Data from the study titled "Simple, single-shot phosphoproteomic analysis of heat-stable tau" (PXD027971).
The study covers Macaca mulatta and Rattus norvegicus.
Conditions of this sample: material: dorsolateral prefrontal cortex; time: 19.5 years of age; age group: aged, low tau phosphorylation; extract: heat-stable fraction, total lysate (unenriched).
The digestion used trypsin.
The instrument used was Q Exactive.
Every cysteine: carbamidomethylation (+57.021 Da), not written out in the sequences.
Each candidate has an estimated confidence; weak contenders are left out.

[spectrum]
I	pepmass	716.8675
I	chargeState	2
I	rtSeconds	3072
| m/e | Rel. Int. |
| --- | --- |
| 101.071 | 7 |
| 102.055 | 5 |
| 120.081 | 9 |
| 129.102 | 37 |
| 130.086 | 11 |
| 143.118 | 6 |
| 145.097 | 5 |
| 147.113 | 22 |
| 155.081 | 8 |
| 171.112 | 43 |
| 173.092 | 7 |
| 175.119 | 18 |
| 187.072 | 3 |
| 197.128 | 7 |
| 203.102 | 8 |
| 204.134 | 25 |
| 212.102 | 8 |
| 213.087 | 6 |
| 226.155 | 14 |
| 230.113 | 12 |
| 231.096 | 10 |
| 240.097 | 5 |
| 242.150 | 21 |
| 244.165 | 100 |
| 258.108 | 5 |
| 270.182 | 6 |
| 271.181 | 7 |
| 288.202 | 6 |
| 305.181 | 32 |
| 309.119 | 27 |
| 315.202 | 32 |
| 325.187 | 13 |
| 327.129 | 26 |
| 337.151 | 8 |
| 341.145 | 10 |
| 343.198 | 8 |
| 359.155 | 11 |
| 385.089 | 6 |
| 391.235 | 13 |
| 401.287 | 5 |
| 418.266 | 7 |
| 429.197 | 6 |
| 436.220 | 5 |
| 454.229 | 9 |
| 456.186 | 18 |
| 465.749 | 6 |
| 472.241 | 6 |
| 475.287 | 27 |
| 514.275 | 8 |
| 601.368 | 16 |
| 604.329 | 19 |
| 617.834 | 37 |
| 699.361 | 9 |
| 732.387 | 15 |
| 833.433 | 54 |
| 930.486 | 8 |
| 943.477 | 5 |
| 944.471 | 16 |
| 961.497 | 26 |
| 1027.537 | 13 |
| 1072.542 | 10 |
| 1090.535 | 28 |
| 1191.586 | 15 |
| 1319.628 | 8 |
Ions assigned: y(1) +K = 147.113; y(2) +G = 204.134; y(3) +T = 305.181; y(4) +L = 418.266; y(5) +G = 475.287; y(6) +E = 604.329; y(7) +Q = 732.387; y(8) +T = 833.433; y(9) +Q = 961.497; y(10) +E = 1090.535; y(11) +T = 1191.586; y(13) +GA = 1319.628; b(2) +LG = 171.112; b(3) +A = 242.150; b(4) +T = 343.198; b(5) +E = 472.241; y(1)-H2O = 129.102; y(1)-NH3 = 130.086; y(9)-H2O = 943.477; y(9)-NH3 = 944.471; b(4)-H2O = 325.187; b(5)-H2O = 454.229; a(2) = 143.118; a(4) = 315.202; internal AT-CO = 145.097; internal AT-H2O = 155.081; internal AT = 173.092; internal EG = 187.072; internal TE-CO = 203.102; internal QT-H2O = 212.102; internal TE-H2O = 213.087; internal QT = 230.113; internal TE = 231.096; internal EQ-H2O = 240.097; internal EQ = 258.108; internal TEQ-H2O = 341.145; internal TEQ = 359.155; immonium Q = 101.071; immonium E = 102.055
Best hit: LGATEQTQEGLTGK [0.99]
Modified residues: none | Formula: C59H101N17O24 | Theoretical neutral mass: 1431.7205 Da | Error: -0.1 ppm | Matched intensity: 61% | Order not shown by the fragments: none